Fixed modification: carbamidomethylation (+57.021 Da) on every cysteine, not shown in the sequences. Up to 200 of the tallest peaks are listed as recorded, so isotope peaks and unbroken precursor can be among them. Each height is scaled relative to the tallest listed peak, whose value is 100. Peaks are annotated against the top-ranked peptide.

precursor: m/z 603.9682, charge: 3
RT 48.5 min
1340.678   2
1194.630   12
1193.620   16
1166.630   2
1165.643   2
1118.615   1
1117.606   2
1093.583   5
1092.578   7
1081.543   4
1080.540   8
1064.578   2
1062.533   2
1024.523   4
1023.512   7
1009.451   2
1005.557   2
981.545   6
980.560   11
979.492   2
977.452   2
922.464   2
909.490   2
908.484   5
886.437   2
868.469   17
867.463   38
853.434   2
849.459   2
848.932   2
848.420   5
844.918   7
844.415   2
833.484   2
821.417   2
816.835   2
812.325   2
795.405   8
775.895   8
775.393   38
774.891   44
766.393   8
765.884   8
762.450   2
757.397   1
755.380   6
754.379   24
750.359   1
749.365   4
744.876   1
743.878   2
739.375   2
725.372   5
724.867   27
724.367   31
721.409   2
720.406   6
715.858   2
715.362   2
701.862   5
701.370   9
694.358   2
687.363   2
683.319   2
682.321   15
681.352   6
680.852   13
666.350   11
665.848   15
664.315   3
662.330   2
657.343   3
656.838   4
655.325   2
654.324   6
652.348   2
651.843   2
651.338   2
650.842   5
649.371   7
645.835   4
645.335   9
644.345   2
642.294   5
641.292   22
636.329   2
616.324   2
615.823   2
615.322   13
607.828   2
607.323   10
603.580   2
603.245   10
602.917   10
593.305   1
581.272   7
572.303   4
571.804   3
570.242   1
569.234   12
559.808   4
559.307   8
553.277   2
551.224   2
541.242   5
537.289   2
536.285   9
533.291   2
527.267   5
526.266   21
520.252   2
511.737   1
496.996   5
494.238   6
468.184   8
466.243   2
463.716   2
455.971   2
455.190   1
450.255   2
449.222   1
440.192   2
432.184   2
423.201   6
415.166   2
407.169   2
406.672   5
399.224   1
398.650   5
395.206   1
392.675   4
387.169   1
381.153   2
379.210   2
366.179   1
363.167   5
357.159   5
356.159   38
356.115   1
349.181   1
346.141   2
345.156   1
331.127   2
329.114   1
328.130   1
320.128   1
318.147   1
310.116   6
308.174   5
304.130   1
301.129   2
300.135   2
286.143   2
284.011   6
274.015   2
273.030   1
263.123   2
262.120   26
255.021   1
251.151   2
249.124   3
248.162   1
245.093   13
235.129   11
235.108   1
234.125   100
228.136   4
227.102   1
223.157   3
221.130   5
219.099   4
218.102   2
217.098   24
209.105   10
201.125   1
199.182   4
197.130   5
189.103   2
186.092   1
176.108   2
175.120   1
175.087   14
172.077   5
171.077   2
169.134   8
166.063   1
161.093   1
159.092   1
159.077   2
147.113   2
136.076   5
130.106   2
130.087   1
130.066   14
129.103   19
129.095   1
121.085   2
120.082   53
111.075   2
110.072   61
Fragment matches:
| m/z | ion |
|---|---|
| 110.072 | immonium H |
| 111.075 | immonium H iso1 |
| 120.082 | immonium F |
| 121.085 | immonium F iso1 |
| 159.077 | int. SA |
| 209.105 | int. HA |
| 219.099 | y2 |
| 221.130 | int. FT-CO |
| 223.157 | int. HI-CO |
| 234.125 | a2 |
| 235.129 | a2 iso1 |
| 245.093 | b2-NH3 |
| 249.124 | int. FT |
| 251.151 | int. HI |
| 262.120 | b2 |
| 263.123 | b2 iso1 |
| 286.143 | int. IDG |
| 308.174 | int. GLH |
| 310.116 | int. GDH |
| 331.127 | int. SAGD |
| 345.156 | b3-H2O |
| 346.141 | b3-NH3 |
| 356.159 | y3 |
| 357.159 | y3 iso1 |
| 363.167 | b3 |
| 366.179 | int. DHI |
| 379.210 | int. GLHA |
| 381.153 | int. AGDH |
| 399.224 | int. IIDG |
| 406.672 | b8-H2O(2+) |
| 407.169 | b8-H2O(2+) iso1 |
| 423.201 | int. GDHI |
| 520.252 | b10-NH3(2+) |
| 526.266 | y5 |
| 527.267 | y5 iso1 |
| 559.307 | y10(2+) |
| 559.808 | y10(2+) iso1 |
| 636.329 | y12-H2O(2+) |
| 641.292 | y6 |
| 642.294 | y6 iso1 |
| 645.335 | y12(2+) |
| 645.835 | y12(2+) iso1 |
| 662.330 | b13-H2O(2+) |
| 680.852 | y13(2+) |
| 681.352 | y13(2+) iso1 |
| 715.362 | y14-H2O(2+) |
| 715.858 | y14-H2O(2+) iso1 |
| 724.367 | y14(2+) |
| 724.867 | y14(2+) iso1 |
| 725.372 | y14(2+) iso2 |
| 754.379 | y7 |
| 755.380 | y7 iso1 |
| 765.884 | y15-H2O(2+) |
| 774.891 | y15(2+) |
| 775.393 | y15(2+) iso1 |
| 775.895 | y15(2+) iso2 |
| 848.420 | y16(2+) |
| 849.459 | y8-H2O |
| 867.463 | y8 |
| 868.469 | y8 iso1 |
| 1117.606 | y10 |
| 1118.615 | y10 iso1 |
Candidate: NFTSAGDHIIIDGLHAE
Estimated confidence: near certain
Mods: none
Mass error: +7.4 ppm
Protein match: Mitochondrial intermediate peptidase (MIPEP, Q99797)
Location: 241-257
Organism: Homo sapiens
Observed mass: 1808.883 Da
Order not shown by the fragments: G6-D7, H8-I9, G13-L14, A16-E17

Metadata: Taxon: Homo sapiens. Fragmentation by HCD.